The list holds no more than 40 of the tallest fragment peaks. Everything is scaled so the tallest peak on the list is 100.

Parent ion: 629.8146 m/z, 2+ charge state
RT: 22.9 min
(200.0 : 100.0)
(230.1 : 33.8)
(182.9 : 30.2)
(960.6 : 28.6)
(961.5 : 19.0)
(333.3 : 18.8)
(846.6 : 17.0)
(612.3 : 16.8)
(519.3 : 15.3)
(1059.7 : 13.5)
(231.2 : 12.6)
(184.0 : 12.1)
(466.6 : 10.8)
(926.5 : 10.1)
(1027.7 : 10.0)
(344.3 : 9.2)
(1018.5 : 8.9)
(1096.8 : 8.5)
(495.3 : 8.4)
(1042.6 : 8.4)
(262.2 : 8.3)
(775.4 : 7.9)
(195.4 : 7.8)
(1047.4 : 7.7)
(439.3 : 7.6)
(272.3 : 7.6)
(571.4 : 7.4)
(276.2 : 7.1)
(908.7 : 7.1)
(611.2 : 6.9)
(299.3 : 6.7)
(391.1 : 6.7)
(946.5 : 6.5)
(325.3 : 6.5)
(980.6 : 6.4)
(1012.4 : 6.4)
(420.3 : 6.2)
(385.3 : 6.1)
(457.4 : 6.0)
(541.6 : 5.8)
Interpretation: AQVNAQQWADK
Estimated probability: 99%
Runners-up: none
Monoisotopic mass: 1257.6102 Da | Explained intensity: 55% | Cleavages seen: 8 of 10 | Organism: Mus musculus | Termini: one end was not made by the enzyme | Order not fixed by the main ion series: A1-Q2, D10-K11
Fragment annotation:
ion	m/z
b2	200.0
y2	262.2
b3	299.3
y3	333.3
a4	385.3
y4	519.3
b6	612.3
y6	775.4
y7	846.6
b8-H2O	908.7
b8	926.5
y8	960.6
y8 iso1	961.5
b9-NH3	980.6
y9-NH3	1042.6
y9	1059.7

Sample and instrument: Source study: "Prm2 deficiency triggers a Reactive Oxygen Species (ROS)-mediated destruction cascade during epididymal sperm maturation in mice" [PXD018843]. This sample is of Mus musculus origin. The study asks how loss of protamine 2 causes secondary sperm defects in mice. Epididymal sperm proteomes of Prm2-deficient, heterozygous and wild-type males were compared by label-free quantitative proteomics. Digestion: trypsin. The mass spectrometer used was LTQ Orbitrap Elite, with CID as the fragmentation method. Fragment m/z values are accurate only to about 0.5.